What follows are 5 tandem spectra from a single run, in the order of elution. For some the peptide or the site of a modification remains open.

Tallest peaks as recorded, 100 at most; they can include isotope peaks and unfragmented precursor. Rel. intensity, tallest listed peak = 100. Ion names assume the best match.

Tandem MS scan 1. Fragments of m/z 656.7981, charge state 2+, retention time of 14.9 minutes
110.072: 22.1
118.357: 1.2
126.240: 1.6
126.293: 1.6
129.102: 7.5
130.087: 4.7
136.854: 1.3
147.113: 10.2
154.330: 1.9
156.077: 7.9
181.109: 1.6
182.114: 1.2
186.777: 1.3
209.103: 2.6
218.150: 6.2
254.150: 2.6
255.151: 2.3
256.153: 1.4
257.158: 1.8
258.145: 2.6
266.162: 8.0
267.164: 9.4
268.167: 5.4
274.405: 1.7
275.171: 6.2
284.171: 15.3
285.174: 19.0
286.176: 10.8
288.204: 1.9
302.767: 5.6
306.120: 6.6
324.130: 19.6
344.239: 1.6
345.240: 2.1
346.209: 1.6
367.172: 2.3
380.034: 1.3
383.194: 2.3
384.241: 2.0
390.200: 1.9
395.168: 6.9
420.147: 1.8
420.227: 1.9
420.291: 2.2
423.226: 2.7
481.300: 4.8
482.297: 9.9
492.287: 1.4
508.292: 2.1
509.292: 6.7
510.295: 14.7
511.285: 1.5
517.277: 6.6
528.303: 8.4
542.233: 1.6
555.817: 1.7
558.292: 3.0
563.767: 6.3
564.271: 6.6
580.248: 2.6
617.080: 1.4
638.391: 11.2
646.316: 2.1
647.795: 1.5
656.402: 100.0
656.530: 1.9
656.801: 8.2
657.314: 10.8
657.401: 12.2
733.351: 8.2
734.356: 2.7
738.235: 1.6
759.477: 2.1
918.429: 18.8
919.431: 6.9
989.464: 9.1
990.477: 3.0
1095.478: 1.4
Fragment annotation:
- 147.113: y1
- 218.150: y2
- 346.209: y3
- 646.316: y7
- 733.351: y8
- 918.429: y10
- 989.464: y11
- 563.767: y12^2
- 324.130: b3
- 395.168: b4
- 580.248: b6
- 129.102: y1-H2O
- 130.087: y1-NH3
- 306.120: b3-H2O
- 367.172: a4
- 647.795: parent-H2O^2
- 656.801: parent^2
- 110.072: Imm-H
- 564.271: y12^2 iso1
- 734.356: y8 iso1
- 919.431: y10 iso1
Best hit: ADHAGQSGGGEQAK (high, 99%)
Backbone bonds with an ion: 8 of 13
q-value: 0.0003

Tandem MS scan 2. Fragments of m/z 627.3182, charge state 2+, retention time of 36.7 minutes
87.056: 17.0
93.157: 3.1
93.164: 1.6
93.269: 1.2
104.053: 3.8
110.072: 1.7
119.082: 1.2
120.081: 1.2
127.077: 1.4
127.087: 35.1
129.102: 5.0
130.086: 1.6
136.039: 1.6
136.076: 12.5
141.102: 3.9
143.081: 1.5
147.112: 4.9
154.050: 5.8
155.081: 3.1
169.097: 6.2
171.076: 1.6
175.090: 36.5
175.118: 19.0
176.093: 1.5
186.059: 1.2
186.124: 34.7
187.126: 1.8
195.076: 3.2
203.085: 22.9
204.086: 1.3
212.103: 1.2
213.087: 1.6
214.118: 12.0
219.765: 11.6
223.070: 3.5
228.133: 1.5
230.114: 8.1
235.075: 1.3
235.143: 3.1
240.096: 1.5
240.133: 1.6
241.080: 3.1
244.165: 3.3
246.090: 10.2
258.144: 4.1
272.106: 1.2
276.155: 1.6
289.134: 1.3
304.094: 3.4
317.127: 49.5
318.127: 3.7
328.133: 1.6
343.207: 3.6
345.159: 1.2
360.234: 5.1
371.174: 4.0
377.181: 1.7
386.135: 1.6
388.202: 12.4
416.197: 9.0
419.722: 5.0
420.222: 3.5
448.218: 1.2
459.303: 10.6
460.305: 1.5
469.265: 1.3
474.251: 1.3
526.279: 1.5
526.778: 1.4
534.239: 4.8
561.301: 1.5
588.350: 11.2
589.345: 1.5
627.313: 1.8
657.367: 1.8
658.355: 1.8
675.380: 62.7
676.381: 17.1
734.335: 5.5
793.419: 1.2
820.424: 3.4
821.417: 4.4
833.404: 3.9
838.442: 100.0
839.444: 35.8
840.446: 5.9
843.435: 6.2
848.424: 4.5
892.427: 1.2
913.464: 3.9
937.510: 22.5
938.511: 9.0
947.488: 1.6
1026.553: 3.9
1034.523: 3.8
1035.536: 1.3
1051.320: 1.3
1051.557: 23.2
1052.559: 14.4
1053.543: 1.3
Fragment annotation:
- 175.118: y1
- 360.234: y2
- 459.303: y3
- 588.350: y4
- 675.380: y5
- 838.442: y6
- 419.722: y6^2
- 937.510: y7
- 469.265: y7^2
- 1051.557: y8
- 526.279: y8^2
- 203.085: b2
- 317.127: b3
- 416.197: b4
- 343.207: y2-NH3
- 657.367: y5-H2O
- 658.355: y5-NH3
- 820.424: y6-H2O
- 821.417: y6-NH3
- 1034.523: y8-NH3
- 175.090: a2
- 289.134: a3
- 388.202: a4
- 186.124: NV-CO internal
- 214.118: NV internal
- 246.090: MN internal
- 345.159: MNV internal
- 377.181: NVY internal
- 87.056: Imm-N
- 104.053: Imm-M
- 136.076: Imm-Y
- 176.093: a2 iso1
- 187.126: NV-CO internal iso1
- 204.086: b2 iso1
- 420.222: y6^2 iso1
- 460.305: y3 iso1
- 526.778: y8^2 iso1
- 676.381: y5 iso1
- 839.444: y6 iso1
- 840.446: y6 iso2
- 938.511: y7 iso1
- 1052.559: y8 iso1
Best hit: AMNVYSEVK(cam)R (fairly high, 90%)
Backbone bonds with an ion: 8 of 9
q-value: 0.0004
From protein: ATP synthase subunit b, mitochondrial (ATPsynB, Q94516)

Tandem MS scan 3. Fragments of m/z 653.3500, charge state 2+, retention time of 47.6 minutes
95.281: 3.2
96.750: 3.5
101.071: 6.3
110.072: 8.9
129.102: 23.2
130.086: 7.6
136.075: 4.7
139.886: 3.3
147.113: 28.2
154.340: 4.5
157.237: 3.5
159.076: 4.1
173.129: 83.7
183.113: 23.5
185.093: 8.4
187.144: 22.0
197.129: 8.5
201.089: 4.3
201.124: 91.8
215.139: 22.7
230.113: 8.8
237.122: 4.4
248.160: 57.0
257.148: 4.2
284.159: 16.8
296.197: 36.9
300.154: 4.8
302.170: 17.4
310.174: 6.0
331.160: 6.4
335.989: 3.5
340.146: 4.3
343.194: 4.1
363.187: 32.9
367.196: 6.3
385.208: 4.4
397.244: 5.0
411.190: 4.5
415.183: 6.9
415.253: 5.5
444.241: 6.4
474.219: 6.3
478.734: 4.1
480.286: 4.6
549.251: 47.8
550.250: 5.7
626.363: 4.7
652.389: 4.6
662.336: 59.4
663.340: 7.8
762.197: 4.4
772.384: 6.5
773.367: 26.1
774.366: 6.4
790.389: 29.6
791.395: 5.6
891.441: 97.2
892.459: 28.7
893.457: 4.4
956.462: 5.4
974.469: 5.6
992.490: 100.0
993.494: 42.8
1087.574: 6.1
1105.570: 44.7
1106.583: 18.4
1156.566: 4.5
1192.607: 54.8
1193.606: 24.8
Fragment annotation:
- 147.113: y1
- 248.160: y2
- 363.187: y3
- 549.251: y4
- 662.336: y5
- 790.389: y6
- 891.441: y7
- 992.490: y8
- 1105.570: y9
- 1192.607: y10
- 201.124: b2
- 415.253: b4
- 129.102: y1-H2O
- 130.086: y1-NH3
- 772.384: y6-H2O
- 773.367: y6-NH3
- 974.469: y8-H2O
- 1087.574: y9-H2O
- 183.113: b2-H2O
- 296.197: b3-H2O
- 397.244: b4-H2O
- 173.129: a2
- 187.144: LT-CO internal
- 197.129: LT-H2O internal
- 215.139: LT internal
- 230.113: TQ internal
- 284.159: SLT-H2O internal
- 300.154: LE(cam) internal
- 302.170: SLT internal
- 331.160: TTQ internal
- 415.183: LE(cam)D internal
- 101.071: Imm-Q
- 550.250: y4 iso1
- 663.340: y5 iso1
- 774.366: y6-NH3 iso1
- 791.395: y6 iso1
- 993.494: y8 iso1
- 1106.583: y9 iso1
- 1193.606: y10 iso1
Best hit: ISLTTQLE(cam)DTK (medium, 75%)

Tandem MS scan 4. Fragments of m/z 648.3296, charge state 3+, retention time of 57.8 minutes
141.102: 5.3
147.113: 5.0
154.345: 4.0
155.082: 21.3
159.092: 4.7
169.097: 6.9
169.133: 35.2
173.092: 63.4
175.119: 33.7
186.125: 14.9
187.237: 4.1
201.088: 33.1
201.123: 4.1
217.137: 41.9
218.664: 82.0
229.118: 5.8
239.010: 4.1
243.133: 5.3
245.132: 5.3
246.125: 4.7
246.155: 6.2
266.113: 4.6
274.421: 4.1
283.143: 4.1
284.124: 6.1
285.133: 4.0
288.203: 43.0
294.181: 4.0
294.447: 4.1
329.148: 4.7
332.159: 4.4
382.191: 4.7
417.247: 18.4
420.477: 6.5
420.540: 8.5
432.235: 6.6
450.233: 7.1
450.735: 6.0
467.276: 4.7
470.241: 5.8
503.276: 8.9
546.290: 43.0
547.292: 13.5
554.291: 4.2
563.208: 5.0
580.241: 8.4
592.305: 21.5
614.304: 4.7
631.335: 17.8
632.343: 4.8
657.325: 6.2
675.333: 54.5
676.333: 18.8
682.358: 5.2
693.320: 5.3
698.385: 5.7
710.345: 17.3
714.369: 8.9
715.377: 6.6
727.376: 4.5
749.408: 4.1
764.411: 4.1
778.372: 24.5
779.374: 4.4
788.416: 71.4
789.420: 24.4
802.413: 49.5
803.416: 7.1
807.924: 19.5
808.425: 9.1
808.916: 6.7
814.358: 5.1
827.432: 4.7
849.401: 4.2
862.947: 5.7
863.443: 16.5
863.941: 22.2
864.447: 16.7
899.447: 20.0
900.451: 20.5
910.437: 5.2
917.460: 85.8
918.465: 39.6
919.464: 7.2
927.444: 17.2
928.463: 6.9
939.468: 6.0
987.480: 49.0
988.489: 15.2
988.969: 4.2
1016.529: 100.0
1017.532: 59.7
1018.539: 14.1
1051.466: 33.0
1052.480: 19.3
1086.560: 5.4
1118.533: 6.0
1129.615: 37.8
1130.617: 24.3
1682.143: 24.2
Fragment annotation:
- 175.119: y1
- 288.203: y2
- 417.247: y3
- 546.290: y4
- 675.333: y5
- 788.416: y6
- 917.460: y7
- 1016.529: y8
- 1129.615: y9
- 807.924: y13^2
- 201.088: b2
- 329.148: b3
- 657.325: y5-H2O
- 899.447: y7-H2O
- 450.233: y7-H2O^2
- 862.947: y14-H2O^2
- 863.443: y14-NH3^2
- 910.437: b8-NH3
- 173.092: a2
- 201.123: VE-CO internal
- 229.118: VE internal
- 243.133: EL internal
- 450.735: y7-H2O^2 iso1
- 547.292: y4 iso1
- 676.333: y5 iso1
- 789.420: y6 iso1
- 808.425: y13^2 iso1
- 863.941: y14-NH3^2 iso1
- 864.447: y14-NH3^2 iso2
- 900.451: y7-H2O iso1
- 918.465: y7 iso1
- 919.464: y7 iso2
- 1017.532: y8 iso1
- 1018.539: y8 iso2
- 1130.617: y9 iso1
Best hit: AEQGENK(cam)IVELEEELR (medium, 65%) or AEQGE(cam)NKIVELEEELR (very low, 10%)

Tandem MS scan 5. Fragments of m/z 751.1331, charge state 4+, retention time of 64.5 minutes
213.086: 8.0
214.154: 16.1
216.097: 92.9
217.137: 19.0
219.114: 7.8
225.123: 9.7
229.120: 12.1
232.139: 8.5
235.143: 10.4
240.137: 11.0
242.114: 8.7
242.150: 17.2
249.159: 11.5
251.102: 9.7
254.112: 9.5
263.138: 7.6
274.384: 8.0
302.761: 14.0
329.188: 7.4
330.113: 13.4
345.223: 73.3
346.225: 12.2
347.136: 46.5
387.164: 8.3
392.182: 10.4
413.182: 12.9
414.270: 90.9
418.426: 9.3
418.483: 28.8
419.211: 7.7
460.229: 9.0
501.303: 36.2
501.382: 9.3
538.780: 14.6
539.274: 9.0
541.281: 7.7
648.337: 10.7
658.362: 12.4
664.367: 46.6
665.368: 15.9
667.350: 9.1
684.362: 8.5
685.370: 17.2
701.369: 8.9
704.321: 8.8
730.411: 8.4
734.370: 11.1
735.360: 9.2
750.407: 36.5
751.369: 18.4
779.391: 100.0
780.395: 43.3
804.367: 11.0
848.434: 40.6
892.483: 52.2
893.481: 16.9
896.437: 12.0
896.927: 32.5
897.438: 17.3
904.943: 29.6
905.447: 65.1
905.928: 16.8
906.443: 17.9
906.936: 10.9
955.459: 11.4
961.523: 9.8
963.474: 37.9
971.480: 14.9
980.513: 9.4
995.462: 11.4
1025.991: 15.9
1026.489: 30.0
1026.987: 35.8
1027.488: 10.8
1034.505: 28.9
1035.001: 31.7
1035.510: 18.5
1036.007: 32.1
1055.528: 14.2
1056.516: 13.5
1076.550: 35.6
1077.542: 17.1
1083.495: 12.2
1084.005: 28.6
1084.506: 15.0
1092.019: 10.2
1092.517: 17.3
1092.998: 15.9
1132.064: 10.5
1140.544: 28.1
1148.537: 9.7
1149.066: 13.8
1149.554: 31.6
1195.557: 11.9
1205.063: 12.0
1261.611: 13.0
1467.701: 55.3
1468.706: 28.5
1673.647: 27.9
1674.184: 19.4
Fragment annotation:
- 414.270: y4
- 501.303: y5
- 664.367: y6
- 779.391: y7
- 892.483: y8
- 1055.528: y9
- 1467.701: y12
- 734.370: y12^2
- 685.370: b6
- 848.434: b7
- 961.523: b8
- 1076.550: b9
- 538.780: b9^2
- 242.150: y5-H2O^2
- 1149.554: y19-H2O^2
- 392.182: YID internal
- 413.182: PEW internal
- 735.360: PHHTVY internal
- 665.368: y6 iso1
- 780.395: y7 iso1
- 893.481: y8 iso1
- 1468.706: y12 iso1
Best hit: IPHHTVYIDLSEKPEWYIDYSPLGK at M+1 (fairly high, 90%)
Backbone bonds with an ion: 11 of 24
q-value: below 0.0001
From protein: LD27185p (GstO2, Q7K206)

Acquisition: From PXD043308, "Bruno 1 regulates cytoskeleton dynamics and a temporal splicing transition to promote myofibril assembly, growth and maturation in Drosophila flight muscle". The sample under study is from Drosophila melanogaster. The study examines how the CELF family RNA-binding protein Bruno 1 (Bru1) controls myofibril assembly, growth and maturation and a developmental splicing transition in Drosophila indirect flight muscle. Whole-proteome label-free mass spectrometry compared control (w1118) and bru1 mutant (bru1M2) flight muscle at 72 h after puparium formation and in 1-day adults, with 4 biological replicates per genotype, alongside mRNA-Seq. Sample details: material: flight muscle. Enzyme: trypsin. Note that the data were acquired on Q Exactive HF with HCD fragmentation.